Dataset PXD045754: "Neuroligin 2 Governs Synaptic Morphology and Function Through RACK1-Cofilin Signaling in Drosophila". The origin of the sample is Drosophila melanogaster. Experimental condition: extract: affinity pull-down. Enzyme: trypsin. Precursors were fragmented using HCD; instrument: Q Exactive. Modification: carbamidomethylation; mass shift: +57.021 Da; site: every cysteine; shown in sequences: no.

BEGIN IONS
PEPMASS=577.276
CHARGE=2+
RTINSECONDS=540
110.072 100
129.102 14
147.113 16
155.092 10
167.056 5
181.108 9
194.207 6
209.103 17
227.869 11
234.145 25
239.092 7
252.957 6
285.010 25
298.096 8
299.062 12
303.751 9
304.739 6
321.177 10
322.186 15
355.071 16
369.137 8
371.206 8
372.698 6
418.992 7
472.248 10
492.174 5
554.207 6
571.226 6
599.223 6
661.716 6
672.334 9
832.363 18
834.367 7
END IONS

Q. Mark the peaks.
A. 147.113 = y1 | 234.145 = y2 | 371.206 = y3 | 472.248 = y4 | 672.334 = y6 | 832.363 = y7 | 322.186 = b3 | 129.102 = y1-H2O | 181.108 = internal AH-CO | 209.103 = internal AH | 298.096 = internal HC | 369.137 = internal AHC | 110.072 = H immonium

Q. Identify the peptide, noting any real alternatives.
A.
* IAHCAETHSK 0.99

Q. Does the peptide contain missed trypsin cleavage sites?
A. No site was missed.